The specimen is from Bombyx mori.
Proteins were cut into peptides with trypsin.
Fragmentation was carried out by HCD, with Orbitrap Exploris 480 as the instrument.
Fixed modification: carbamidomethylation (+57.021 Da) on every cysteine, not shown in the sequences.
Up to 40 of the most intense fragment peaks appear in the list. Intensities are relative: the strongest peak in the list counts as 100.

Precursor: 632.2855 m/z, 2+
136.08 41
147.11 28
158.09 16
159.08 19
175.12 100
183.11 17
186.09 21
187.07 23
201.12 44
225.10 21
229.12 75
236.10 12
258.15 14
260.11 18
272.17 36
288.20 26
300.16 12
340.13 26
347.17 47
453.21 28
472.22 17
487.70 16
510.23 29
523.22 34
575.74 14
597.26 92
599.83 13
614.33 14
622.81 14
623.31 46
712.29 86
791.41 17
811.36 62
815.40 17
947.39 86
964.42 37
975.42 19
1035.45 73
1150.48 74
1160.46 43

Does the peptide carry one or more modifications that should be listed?
Yes, namely oxidation on H4.

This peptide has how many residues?
It contains 11 residues.

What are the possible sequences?
LDAH(ox)VDSYGDR (prob. 90%)

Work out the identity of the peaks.
imm Y: 136.08
y1-17: 158.09
internal-DA-28: 159.08
y1: 175.12
internal-DA: 187.07
a2: 201.12
internal-AH(ox): 225.10
b2: 229.12
b3: 300.16
internal-DAH(ox): 340.13
y3: 347.17
b4: 453.21
y4: 510.23
y10^2: 575.74
y5: 597.26
y6: 712.29
y7: 811.36
y8-17: 947.39
y8: 964.42
y9: 1035.45
y10: 1150.48

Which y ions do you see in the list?
y1, y3, y4, y5, y6, y7, y8, y9 and y10.

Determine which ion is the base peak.
m/z 175.12 is assigned as y1, that is, the last residue (R), charge 1+.

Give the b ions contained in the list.
b2, b3 and b4.

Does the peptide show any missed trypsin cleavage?
No missed cleavages.